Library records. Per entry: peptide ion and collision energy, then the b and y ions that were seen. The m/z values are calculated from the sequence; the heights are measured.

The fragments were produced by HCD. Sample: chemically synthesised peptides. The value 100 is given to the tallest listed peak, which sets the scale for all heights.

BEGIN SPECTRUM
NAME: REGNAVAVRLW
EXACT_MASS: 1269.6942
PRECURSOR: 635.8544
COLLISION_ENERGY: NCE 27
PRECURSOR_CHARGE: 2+
m/z | Abundance | label
----- | ----- | -----
205.097 | 92 | y1
318.181 | 19 | y2
477.267 | 100 | b9^2
533.809 | 37 | b10^2
698.358 | 19 | b7
797.426 | 38 | b8
814.493 | 18 | y7
985.558 | 22 | y9
1114.600 | 20 | y10
END SPECTRUM

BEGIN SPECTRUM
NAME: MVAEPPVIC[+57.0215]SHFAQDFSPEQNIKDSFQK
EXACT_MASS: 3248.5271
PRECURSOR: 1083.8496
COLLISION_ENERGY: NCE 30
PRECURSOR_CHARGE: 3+
m/z | Abundance | label
----- | ----- | -----
231.116 | 100 | b2
275.171 | 9 | y2
302.153 | 73 | b3
431.196 | 17 | b4
509.272 | 32 | y4
624.299 | 30 | y5
625.301 | 9 | b6
667.341 | 16 | y11^2
710.857 | 8 | y12^2
752.394 | 27 | y6
865.478 | 10 | y7
941.453 | 16 | y16^2
979.521 | 24 | y8
1107.579 | 12 | y9
1263.589 | 8 | y21^2
1333.675 | 42 | y11
1361.650 | 18 | y23^2
1410.177 | 16 | y24^2
1420.707 | 14 | y12
1567.740 | 12 | b14
1567.775 | 12 | y13
END SPECTRUM

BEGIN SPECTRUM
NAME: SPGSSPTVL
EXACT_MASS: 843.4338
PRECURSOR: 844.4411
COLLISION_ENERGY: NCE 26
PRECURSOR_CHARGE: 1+
m/z | Abundance | label
----- | ----- | -----
185.092 | 4 | b2
231.170 | 5 | y2
242.114 | 3 | b3
329.146 | 8 | b4
332.218 | 2 | y3
416.178 | 35 | b5
429.271 | 100 | y4
513.230 | 3 | b6
516.303 | 18 | y5
603.335 | 2 | y6
614.278 | 18 | b7
660.356 | 3 | y7
713.346 | 79 | b8
757.409 | 12 | y8
END SPECTRUM